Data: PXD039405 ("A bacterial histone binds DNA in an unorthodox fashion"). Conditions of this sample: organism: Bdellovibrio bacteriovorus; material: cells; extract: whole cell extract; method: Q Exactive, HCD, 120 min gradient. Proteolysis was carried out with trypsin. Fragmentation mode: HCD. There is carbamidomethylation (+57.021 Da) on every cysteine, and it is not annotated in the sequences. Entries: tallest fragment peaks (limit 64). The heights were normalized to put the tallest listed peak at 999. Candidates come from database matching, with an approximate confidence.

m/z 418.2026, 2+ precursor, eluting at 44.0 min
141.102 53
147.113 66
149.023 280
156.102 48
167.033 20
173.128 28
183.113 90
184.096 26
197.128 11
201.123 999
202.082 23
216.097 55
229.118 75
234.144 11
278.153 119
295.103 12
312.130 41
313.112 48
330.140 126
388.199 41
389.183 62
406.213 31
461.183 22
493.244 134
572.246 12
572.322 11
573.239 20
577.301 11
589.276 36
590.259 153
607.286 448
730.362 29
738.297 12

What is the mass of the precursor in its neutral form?
834.391 Da, calculated as (m/z − 1.00728) × 2.

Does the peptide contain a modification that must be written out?
No, nothing to report.

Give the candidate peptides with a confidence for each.
DLNSQMK
Estimated confidence: confident
Other candidates: none in contention

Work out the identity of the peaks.
y1+ (147.113), y2+ (278.153), y3+ (406.213), y4+ (493.244), y5+ (607.286), b2+ (229.118), y3-H2O+ (388.199), y3-NH3+ (389.183), y5-H2O+ (589.276), y5-NH3+ (590.259), a2+ (201.123), int(NS) (202.082), int(SQ) (216.097), int(NSQ-H2O) (312.130), int(NSQ) (330.140), int(NSQM) (461.183)

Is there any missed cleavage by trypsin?
The peptide contains none.

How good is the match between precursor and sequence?
The theoretical m/z is 418.2026, which gives an error of +0.1 ppm.

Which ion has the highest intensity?
The m/z 201.123 peak is a2+, meaning the first 2 residues (DL), charge 1+, minus CO.

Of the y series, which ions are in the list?
y1, y2, y3, y4 and y5.